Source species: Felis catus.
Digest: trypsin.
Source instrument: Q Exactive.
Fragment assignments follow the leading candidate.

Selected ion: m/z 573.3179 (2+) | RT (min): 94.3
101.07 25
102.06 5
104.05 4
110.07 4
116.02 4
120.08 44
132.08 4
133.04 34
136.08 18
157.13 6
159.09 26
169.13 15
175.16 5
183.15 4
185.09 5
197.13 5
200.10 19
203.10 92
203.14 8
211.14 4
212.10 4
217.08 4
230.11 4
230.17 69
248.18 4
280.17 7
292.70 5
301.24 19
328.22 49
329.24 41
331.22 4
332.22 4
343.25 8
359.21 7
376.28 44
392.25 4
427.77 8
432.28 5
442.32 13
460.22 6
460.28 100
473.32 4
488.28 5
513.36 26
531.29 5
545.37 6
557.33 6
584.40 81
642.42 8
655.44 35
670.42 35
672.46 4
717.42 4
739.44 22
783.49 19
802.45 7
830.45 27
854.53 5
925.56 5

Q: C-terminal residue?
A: S (serine).

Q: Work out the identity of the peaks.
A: 203.10 (y2 +PS) | 329.24 (b1 +(+229.16)-V) | 460.28 (b2 +M) | 557.33 (b3 +P) | 670.42 (b4 +I) | 830.45 (b5 +C(+57.02)) | 185.09 (y2-H2O) | 301.24 (a1) | 432.28 (a2) | 642.42 (a4) | 104.05 (immonium M) | 133.04 (immonium C(cam)) | 230.17 (tag ion)

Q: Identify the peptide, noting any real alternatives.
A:
  (+229.16)-VMPIC(+57.02)LPS	high, 98%

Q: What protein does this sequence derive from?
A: Mannan binding lectin serine peptidase 1 (MASP1, A0ABI7ZWP4), residues 569 to 576 (not unique: other genes encoding it, 1).

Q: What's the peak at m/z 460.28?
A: Assignment for m/z 460.28: b2, i.e. the first 2 residues (VM), charge 1+.

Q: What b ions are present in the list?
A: b1, b2, b3, b4 and b5.